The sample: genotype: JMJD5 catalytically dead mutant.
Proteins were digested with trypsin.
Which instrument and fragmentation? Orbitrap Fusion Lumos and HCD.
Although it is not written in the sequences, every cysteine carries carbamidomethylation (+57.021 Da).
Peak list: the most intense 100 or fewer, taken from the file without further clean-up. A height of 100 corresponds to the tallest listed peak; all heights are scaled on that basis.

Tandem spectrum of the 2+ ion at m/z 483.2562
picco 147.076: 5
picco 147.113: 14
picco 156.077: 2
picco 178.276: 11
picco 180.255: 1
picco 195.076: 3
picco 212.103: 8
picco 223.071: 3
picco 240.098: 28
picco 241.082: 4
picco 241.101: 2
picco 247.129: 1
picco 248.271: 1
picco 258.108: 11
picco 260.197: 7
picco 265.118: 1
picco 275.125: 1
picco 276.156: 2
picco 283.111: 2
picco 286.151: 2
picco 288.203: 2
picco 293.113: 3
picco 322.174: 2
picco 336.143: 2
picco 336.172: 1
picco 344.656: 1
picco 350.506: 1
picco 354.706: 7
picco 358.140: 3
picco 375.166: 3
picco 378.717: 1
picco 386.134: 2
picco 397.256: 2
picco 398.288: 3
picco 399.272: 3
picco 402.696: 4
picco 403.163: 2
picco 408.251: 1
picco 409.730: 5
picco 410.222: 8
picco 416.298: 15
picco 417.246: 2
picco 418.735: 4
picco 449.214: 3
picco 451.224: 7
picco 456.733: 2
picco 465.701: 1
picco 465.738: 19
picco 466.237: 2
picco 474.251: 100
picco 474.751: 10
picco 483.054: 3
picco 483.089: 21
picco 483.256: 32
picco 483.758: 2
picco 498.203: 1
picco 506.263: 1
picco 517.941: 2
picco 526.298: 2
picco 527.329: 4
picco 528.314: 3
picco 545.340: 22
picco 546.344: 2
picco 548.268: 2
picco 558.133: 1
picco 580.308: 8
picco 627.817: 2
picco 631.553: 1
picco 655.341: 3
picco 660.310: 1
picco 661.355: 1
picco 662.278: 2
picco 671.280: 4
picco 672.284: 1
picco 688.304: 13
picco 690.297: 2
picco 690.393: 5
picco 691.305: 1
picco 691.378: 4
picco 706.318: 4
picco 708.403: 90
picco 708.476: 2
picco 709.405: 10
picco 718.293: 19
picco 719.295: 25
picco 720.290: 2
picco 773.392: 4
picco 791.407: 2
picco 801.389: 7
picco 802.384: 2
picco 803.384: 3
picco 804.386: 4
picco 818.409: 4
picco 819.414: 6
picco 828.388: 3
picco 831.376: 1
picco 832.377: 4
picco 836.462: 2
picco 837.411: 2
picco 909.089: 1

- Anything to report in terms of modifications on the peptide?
  Modifications to report: none.

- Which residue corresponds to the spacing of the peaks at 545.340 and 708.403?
  The distance between the peaks is 163.063, which fits the residue mass of tyrosine (Y), 163.063.

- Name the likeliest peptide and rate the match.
  #1 EQYERLK (confident)

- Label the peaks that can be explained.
  y(1) = 147.11, b(2)-H2O = 240.10, b(2)-NH3 = 241.08, b(2)-H2O isotope = 241.10, b(2) = 258.11, y(2) = 260.20, internal-YE-CO = 265.12, internal-ER = 286.15, internal-YE = 293.11, b(5)-H2O^2+ = 344.66, y(5)^2+ = 354.71, y(3)-H2O = 398.29, y(3)-NH3 = 399.27, b(3)-H2O = 403.16, y(6)-H2O^2+ = 409.73, y(6)-NH3^2+ = 410.22, y(3) = 416.30, y(6)^2+ = 418.74, internal-YER = 449.21, precursor-H2O^2+ = 474.25, precursor-H2O^2+ isotope = 474.75, precursor^2+ = 483.26, precursor^2+ isotope = 483.76, y(4)-H2O = 527.33, y(4)-NH3 = 528.31, y(4) = 545.34, y(4) isotope = 546.34, b(5)-H2O = 688.30, y(5)-H2O = 690.39, y(5)-NH3 = 691.38, b(5) = 706.32, y(5) = 708.40, y(5) isotope = 709.41, b(6)-H2O = 801.39, y(6) = 836.46
Probable co-eluting peptide: M[Oxidation]YEEHLK, 2+, precursor 483.22. Ions: y(3) = 397.26, y(4) = 526.30, y(5) = 655.34, y(6) = 818.41